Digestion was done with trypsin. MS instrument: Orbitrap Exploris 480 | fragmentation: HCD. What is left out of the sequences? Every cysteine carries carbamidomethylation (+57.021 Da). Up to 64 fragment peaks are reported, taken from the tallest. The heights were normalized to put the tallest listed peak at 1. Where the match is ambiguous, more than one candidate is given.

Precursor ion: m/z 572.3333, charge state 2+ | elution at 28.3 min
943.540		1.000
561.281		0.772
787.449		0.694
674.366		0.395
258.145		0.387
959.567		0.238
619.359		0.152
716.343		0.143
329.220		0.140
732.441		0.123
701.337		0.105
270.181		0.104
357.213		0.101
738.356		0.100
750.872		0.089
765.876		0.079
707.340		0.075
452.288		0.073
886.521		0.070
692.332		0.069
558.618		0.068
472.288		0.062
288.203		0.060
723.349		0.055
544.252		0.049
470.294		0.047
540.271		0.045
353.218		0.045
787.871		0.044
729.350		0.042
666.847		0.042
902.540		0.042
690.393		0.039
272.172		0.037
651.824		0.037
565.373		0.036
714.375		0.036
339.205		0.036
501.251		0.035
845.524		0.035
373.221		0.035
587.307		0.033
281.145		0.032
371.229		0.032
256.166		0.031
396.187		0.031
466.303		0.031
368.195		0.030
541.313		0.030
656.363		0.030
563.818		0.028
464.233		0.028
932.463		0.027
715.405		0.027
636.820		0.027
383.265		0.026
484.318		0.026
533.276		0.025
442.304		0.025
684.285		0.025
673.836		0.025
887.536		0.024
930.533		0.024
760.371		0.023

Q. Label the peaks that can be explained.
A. internal-VGV = 256.166 | b3 = 258.145 | internal-GVL = 270.181 | y5(2+) = 281.145 | a4 = 329.220 | b4-H2O = 339.205 | b4 = 357.213 | internal-GVLL = 383.265 | a5 = 442.304 | b5-H2O = 452.288 | y4 = 464.233 | b5 = 470.294 | y5-NH3 = 544.252 | y5 = 561.281 | precursor-NH3(2+) = 563.818 | b6-H2O = 565.373 | y6 = 674.366 | y7 = 787.449 | y8 = 886.521 | y9 = 943.540

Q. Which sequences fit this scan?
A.
#1 TVGVLLPMTGR | 99%

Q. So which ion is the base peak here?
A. mz=943.540; ion=y9; description=the last 9 residues (GVLLPMTGR), charge 1+

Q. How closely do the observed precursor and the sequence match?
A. Expected m/z 572.3314; deviation +3.4 ppm.

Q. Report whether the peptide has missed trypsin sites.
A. Missed cleavages: none.

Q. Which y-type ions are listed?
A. y4, y5, y6, y7, y8 and y9.